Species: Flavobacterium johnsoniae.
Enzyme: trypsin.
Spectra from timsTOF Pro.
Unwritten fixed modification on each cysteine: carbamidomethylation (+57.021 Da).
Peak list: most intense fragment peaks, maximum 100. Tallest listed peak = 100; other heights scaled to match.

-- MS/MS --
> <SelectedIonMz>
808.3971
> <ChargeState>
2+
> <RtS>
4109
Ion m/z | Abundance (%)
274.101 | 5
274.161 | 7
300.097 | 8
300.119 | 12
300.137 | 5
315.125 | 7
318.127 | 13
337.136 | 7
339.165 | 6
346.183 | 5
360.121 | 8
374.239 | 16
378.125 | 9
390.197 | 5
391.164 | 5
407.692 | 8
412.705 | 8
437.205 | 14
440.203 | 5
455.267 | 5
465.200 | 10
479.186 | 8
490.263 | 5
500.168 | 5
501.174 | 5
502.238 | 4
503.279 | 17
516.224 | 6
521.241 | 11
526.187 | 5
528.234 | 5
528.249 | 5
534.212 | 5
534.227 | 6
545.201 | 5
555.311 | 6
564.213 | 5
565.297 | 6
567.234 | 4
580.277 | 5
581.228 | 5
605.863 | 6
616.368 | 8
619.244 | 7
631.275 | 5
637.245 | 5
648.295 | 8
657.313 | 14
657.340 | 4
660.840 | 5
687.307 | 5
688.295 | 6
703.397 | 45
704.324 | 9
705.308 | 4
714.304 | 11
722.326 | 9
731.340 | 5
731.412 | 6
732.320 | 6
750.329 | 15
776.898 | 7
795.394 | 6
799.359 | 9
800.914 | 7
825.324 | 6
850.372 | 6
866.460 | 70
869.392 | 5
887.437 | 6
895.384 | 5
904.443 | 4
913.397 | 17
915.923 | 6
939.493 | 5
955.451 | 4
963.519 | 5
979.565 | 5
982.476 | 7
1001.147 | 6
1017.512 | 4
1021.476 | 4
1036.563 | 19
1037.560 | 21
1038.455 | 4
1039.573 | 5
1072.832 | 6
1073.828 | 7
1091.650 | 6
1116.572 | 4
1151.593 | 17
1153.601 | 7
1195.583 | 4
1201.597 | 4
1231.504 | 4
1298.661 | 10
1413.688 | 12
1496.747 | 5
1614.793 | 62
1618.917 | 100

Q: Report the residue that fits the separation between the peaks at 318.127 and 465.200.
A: Observed 147.073, residue mass 147.068, matched to phenylalanine (F).

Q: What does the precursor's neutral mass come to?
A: Taking the proton mass 1.00728 off the m/z and then multiplying by 2 gives 1614.780 Da.

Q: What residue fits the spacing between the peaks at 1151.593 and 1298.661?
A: Delta = 147.068; match: phenylalanine (F) (residue mass 147.068).

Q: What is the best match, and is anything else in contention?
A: TTDFDGLYSIEVQK, high

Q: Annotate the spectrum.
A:
b3-H2O 300.119
b3 318.127
y3 374.239
a4 437.205
b4 465.200
y4 503.279
y5 616.368
b6 637.245
y6 703.397
b7-H2O 732.320
b7 750.329
y7 866.460
b8-H2O 895.384
b8 913.397
y9 1036.563
y9 M+1 1037.560
y10 1151.593
y11 1298.661
y12 1413.688

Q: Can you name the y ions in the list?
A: y3, y4, y5, y6, y7, y9, y10, y11 and y12.

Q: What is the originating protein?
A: SusC/RagA family TonB-linked outer membrane protein (BKM63_21970, A0A1J7BLH6), residues 51 to 64 (other genes whose proteins hold it: 1).

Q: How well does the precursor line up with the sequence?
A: The error is +1.2 ppm relative to the theoretical m/z of 808.3961.